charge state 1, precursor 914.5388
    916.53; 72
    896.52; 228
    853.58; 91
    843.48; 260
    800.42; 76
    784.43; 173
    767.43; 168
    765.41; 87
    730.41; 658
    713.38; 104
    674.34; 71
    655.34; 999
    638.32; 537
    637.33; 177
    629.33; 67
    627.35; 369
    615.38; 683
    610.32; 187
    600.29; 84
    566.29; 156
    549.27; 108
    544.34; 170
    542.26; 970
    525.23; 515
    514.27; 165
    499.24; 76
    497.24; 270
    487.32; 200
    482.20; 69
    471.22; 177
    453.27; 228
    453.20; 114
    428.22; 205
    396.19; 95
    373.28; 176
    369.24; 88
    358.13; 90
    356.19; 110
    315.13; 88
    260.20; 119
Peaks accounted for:
260.20	y2 +KL
373.28	y3 +I
487.32	y4 +N
544.34	y5 +G
615.38	y6 +A
730.41	y7 +D
843.48	y8 +L
428.22	b5
542.26	b6 +N
655.34	b7 +I
713.38	y7-NH3
525.23	b6-NH3
637.33	b7-H2O
638.32	b7-NH3
765.41	b8-H2O
514.27	a6
627.35	a7
896.52	p-H2O
356.19	int. AGNI
358.13	int. DAGN
Plausible peptides:
1. ALDAGNIKL [99%]
Modified residues: none
Elemental formula: C40H71N11O13
Calculated mass: 913.5233 Da
Intensity explained: 73%
Backbone bonds with an ion: 7 of 8
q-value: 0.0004
Source protein: Pre-mRNA-processing factor 40 homolog B (PRPF40B, Q6NWY9)
Measured neutral mass: 913.532 Da

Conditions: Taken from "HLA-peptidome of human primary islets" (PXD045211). Taxonomy: Homo sapiens. Sample details: material: pancreatic islets; clinical group: non-diabetic donor; treatment: none (untreated); extract: HLA class I-bound peptides (W6/32 immunoprecipitation). Which protease was used? None; the peptides were measured undigested. The data come from timsTOF SCP.